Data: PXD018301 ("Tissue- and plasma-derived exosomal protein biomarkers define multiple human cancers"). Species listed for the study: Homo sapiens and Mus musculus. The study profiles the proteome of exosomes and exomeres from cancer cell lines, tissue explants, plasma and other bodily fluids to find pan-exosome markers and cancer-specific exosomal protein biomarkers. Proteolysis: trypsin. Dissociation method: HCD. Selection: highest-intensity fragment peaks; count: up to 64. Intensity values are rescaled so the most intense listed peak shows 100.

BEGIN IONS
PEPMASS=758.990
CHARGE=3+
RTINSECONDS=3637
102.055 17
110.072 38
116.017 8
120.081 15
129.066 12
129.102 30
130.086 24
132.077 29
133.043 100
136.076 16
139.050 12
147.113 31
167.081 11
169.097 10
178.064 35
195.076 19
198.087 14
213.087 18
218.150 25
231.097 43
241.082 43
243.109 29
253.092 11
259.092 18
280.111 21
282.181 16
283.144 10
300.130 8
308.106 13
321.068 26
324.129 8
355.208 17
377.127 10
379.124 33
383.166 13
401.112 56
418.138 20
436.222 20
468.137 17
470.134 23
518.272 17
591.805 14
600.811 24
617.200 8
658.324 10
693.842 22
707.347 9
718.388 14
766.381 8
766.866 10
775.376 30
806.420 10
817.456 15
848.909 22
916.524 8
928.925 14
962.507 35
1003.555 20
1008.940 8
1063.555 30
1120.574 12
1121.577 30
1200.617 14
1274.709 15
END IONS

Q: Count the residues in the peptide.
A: Peptide length = 19 residues.

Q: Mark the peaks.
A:
147.113,y1 +K
218.150,y2 +A
436.222,y4 +SM
707.347,y6 +RD
806.420,y7 +V
962.507,y9 +GV
1063.555,y10 +T
1200.617,y11 +H
600.811,y11^2
658.324,y12^2 +D
693.842,y13^2 +A
775.376,y14^2 +Y
848.909,y15^2 +F
928.925,y16^2 +C(cam)
1008.940,y17^2 +C(cam)
259.092,b2 +EE
129.102,y1-H2O
130.086,y1-NH3
591.805,y11-H2O^2
766.866,y14-NH3^2
241.082,b2-H2O
401.112,b3-H2O
102.055,a1
231.097,a2
253.092,internal-DH
280.111,internal-C(cam)F-CO
308.106,internal-C(cam)F
321.068,internal-C(cam)C(cam)
324.129,internal-ADH
468.137,internal-C(cam)C(cam)F
110.072,H immonium
120.081,F immonium
133.043,C(cam) immonium
136.076,Y immonium

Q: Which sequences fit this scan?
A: EEC(cam)C(cam)FYADHTGVVRDSMAK (0.99)

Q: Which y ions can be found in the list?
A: y1, y2, y4, y6, y7, y9, y10, y11, y12, y13, y14, y15, y16 and y17.

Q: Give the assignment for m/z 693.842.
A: m/z 693.842 is identified as y13^2, representing the last 13 residues (ADHTGVVRDSMAK), charge 2+.